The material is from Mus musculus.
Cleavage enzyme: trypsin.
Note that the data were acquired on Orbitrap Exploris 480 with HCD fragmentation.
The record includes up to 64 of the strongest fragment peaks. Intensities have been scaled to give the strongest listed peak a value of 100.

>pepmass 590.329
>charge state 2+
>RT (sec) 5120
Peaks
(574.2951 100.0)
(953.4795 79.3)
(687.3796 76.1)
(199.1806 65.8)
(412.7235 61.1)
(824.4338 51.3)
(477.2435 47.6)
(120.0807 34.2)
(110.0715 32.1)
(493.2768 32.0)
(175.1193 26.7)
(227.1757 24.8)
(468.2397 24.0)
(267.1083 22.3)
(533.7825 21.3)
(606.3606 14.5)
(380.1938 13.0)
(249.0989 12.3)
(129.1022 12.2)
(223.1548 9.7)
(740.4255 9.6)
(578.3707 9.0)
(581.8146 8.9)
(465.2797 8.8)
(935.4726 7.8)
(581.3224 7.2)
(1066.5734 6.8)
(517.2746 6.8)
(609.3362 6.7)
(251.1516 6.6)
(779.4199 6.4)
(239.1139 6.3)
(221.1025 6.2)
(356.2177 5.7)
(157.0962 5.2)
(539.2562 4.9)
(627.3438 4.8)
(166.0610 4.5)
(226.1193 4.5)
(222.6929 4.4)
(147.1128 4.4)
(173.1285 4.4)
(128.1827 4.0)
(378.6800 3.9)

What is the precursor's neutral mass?
The m/z less the proton mass (1.00728), all multiplied by 2, is 1178.643 Da.

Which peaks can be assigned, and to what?
y1	175.1193
y4	517.2746
y5	574.2951
y6	687.3796
y7	824.4338
y7^2	412.7235
y8	953.4795
y8^2	477.2435
y9	1066.5734
y9^2	533.7825
b2	227.1757
b3	356.2177
b4	493.2768
b5	606.3606
y8-18	935.4726
y8-18^2	468.2397
a2	199.1806
a4	465.2797
a5	578.3707
precursor-18^2	581.3224
precursor-17^2	581.8146
internal HI-28	223.1548
internal EH-28	239.1139
internal EH-18	249.0989
internal HI	251.1516
internal EH	267.1083
internal IEH	380.1938
immonium H	110.0715

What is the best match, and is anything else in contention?
LIEHIGNLDR
P(correct): 99%